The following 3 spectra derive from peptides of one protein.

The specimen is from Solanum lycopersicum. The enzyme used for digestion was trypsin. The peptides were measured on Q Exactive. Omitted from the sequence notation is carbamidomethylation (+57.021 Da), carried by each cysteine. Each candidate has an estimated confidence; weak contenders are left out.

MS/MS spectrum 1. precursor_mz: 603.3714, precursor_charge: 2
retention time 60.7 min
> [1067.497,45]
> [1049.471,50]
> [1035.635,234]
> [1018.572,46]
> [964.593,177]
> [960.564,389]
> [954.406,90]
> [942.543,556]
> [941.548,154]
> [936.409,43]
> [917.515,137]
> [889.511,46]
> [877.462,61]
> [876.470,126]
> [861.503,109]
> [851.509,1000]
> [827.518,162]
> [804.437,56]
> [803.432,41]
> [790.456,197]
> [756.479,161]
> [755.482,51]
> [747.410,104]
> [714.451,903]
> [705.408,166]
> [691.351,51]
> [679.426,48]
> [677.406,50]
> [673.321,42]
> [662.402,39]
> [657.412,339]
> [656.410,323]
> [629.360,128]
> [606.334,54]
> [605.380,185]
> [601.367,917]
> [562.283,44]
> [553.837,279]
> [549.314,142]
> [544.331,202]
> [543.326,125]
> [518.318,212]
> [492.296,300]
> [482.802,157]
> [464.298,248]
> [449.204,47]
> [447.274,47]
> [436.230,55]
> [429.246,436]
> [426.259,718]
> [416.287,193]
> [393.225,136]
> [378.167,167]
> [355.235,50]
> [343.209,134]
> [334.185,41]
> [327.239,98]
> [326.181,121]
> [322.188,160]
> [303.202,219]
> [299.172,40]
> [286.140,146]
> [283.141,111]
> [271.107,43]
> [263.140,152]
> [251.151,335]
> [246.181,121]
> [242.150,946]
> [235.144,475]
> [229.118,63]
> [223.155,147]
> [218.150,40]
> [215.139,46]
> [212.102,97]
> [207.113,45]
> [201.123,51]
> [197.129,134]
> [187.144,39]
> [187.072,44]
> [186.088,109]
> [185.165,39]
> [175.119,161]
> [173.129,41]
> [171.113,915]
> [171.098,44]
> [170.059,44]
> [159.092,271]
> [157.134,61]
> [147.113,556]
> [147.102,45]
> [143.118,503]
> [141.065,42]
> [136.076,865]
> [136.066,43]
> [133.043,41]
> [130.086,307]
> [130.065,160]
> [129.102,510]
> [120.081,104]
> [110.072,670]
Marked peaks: 851.509 [y8], 242.150 [b3], 601.367 [y6], 171.113 [b2], 714.451 [y7], 426.259 [y8^2], 110.072 [immonium H], 147.113 [y1], 942.543 [b10-H2O], 129.102 [y1-H2O], 143.118 [a2], 960.564 [b10], 251.151 [int(LH)], 130.086 [y1-NH3], 492.296 [b5], 553.837 [y11^2], 464.298 [a5], 1035.635 [y10], 303.202 [y3], 518.318 [y10^2], 790.456 [b8], 416.287 [y4], 605.380 [b6], 964.593 [y9], 322.188 [int(ALH)], 482.802 [y9^2], 223.155 [int(LH-CO)], 393.225 [int(AALH)], 246.181 [y2], 186.088 [int(GQ)], 327.239 [a4], 436.230 [int(HLGQ)], 355.235 [b4], 299.172 [int(LGQ)], 662.402 [b7]
Match: VAALHLGQLGVK
Probability correct: 99%
Probable second peptide in the scan: YVDAVLTVPAR (2+), giving 175.119 [y1], 263.140 [b2], 343.209 [y3], 378.167 [b3], 449.204 [b4], 543.326 [y5], 656.410 [y6], 755.482 [y7], 941.548 [y9]

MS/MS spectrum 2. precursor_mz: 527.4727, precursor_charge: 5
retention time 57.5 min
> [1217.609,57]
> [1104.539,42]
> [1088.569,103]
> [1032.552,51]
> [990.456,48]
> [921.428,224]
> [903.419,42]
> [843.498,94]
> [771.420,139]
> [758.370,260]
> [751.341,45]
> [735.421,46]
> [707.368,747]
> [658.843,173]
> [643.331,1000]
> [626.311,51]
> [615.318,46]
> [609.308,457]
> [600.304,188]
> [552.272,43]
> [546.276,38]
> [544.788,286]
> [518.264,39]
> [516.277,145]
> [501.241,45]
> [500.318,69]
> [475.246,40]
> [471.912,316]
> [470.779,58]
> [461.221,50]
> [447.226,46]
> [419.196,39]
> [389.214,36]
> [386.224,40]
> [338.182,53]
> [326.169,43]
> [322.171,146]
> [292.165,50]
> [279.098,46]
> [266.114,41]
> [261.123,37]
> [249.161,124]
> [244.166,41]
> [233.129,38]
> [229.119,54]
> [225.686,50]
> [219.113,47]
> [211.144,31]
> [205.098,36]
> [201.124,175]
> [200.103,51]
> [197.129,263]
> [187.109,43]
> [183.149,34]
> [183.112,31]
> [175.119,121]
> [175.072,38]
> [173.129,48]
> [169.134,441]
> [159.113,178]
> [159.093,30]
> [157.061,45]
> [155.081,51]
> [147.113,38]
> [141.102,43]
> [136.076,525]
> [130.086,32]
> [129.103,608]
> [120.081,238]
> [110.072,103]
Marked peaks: 707.368 [y12^2], 136.076 [immonium Y], 609.308 [y10^2], 169.134 [int(VP-CO)], 471.912 [y12^3], 544.788 [y9^2], 197.129 [int(VP)], 758.370 [b7], 921.428 [b8], 600.304 [y10-H2O^2], 159.113 [int(SV-CO)], 201.124 [b2], 658.843 [y11^2], 322.171 [b6^2], 516.277 [y8^2], 771.420 [y6], 175.119 [y1], 1088.569 [y9], 110.072 [immonium H], 1217.609 [y10], 229.119 [int(VE)], 338.182 [y2], 155.081 [int(GP)], 626.311 [b6-NH3], 200.103 [int(QA)], 292.165 [int(YK)], 461.221 [b8^2], 173.129 [a2], 279.098 [int(DY)], 187.109 [int(SV)], 552.272 [b10-H2O^2], 326.169 [int(PVE)], 903.419 [b8-H2O], 1104.539 [b10-NH3], 475.246 [y3], 386.224 [y6^2], 233.129 [int(PY-CO)], 546.276 [y4], 261.123 [int(PY)], 183.112 [b2-H2O]
Match: LSKDQADYISVPVEGPYKPAHYR
Probability correct: 99%

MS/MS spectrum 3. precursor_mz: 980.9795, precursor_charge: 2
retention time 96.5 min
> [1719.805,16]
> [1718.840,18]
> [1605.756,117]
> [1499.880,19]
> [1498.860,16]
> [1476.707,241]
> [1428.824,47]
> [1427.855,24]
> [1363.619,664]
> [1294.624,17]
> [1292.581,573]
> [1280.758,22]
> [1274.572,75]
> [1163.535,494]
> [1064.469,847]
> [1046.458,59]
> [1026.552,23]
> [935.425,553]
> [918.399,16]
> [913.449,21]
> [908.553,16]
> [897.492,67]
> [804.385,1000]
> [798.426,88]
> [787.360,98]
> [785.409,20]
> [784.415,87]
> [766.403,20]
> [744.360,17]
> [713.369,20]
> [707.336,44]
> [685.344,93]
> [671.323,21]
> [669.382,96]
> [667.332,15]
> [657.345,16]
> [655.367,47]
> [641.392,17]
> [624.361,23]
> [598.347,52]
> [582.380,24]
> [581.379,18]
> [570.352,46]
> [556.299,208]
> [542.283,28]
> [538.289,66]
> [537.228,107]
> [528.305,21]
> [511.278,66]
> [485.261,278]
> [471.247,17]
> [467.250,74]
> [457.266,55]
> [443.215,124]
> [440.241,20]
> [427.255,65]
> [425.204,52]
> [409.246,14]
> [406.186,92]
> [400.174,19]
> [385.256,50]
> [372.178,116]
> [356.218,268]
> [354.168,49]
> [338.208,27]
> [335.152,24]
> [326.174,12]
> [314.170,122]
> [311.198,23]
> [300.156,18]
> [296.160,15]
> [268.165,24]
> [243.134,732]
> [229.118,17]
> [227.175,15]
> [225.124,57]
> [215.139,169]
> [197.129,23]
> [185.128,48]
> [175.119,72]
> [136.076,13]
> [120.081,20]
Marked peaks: 804.385 [y7], 1064.469 [y9], 243.134 [b2], 1363.619 [y12], 1292.581 [y11], 935.425 [y8], 1163.535 [y10], 485.261 [b4], 356.218 [b3], 1476.707 [y13], 215.139 [a2], 443.215 [int(ELAE)], 314.170 [int(ELA)], 1605.756 [y14], 372.178 [int(EIE)], 537.228 [y4], 787.360 [y7-NH3], 669.382 [b6], 406.186 [y3], 798.426 [b7], 1274.572 [y11-H2O], 467.250 [b4-H2O], 175.119 [y1], 897.492 [b8], 427.255 [int(IELA)], 1046.458 [y9-H2O], 225.124 [b2-H2O], 457.266 [a4], 598.347 [b5], 354.168 [int(EIE-H2O)], 185.128 [int(LA)], 570.352 [a5], 707.336 [y6], 338.208 [b3-H2O], 335.152 [y2], 268.165 [int(PGL)], 300.156 [int(AEV)], 1718.840 [y15], 641.392 [a6], 229.118 [int(EV)], 918.399 [y8-NH3], 296.160 [int(ELA-H2O)]
Match: LEIELAEVEMPGLMACR
Probability correct: 99%

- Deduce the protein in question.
  Adenosylhomocysteinase (LOC101259420, A0A3Q7JD93).

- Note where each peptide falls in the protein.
  LEIELAEVEMPGLMACR (27-43), VAALHLGQLGVK (447-458), LSKDQADYISVPVEGPYKPAHYR (462-484).

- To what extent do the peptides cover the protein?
  They account for 52 of the protein's 485 residues (11%).